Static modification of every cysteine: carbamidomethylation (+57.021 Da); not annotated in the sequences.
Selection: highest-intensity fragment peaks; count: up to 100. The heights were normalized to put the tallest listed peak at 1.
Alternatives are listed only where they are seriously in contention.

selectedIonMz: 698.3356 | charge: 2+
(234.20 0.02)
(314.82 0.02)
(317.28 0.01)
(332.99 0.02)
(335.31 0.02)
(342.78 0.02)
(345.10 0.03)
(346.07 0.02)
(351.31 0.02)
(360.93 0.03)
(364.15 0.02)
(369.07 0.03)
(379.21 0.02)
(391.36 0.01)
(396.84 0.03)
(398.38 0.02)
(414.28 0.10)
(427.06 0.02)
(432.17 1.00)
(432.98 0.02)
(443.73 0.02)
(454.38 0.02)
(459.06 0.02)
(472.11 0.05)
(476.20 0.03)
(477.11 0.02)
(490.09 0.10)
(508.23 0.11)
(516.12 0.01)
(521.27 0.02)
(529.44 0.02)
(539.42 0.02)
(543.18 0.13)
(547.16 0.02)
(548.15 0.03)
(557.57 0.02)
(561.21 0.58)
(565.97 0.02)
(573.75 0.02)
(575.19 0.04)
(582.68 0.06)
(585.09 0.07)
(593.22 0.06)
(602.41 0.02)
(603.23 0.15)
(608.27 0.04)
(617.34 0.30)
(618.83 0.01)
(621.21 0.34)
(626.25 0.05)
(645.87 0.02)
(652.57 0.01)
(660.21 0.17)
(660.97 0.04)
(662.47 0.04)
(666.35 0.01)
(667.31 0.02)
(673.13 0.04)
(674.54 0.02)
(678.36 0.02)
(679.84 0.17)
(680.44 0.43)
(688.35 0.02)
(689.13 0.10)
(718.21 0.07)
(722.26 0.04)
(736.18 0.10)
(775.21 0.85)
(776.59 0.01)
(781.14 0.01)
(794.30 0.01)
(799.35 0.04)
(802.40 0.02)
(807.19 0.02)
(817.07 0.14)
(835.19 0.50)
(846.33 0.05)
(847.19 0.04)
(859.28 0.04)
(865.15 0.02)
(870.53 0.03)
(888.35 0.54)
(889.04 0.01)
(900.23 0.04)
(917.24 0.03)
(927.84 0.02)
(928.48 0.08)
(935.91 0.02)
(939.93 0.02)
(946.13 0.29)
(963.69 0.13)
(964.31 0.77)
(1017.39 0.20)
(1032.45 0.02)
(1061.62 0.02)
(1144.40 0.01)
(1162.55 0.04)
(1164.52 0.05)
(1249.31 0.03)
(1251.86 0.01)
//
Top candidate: GSSFEIDVEPTSK [99%]
Chemical formula: C60H94N14O24 | Theoretical neutral mass: 1394.6565 Da | Intensity explained: 68% | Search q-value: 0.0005 | Source protein: Ubiquitin receptor RAD23 (Os08g0430200, Q6ZKC1) | Species: Oryza sativa | Order taken from the database: G1-S2, P10-T11
Fragment ions:
432.17,y4
432.98,y4+i
490.09,b5-H2O
508.23,b5
543.18,y5-H2O
561.21,y5
582.68,y10²⁺
593.22,a6
603.23,b6-H2O
617.34,y11-H2O²⁺
621.21,b6
626.25,y11²⁺
660.21,y6
689.13,precursor-H2O²⁺
718.21,b7-H2O
736.18,b7
775.21,y7
835.19,b8
888.35,y8
964.31,b9
1017.39,y9
1162.55,b11
1164.52,y10
1249.31,b12

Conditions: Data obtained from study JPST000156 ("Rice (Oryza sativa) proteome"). Sampled organism(s): Oryza sativa. Recorded for this sample: material: undifferentiated cultured cells; extract: tryptic digest; fraction: SCX fraction 1. Peptides were generated by digestion with trypsin. Instrument | LTQ Orbitrap. Expect fragment mass errors of up to 0.5 m/z.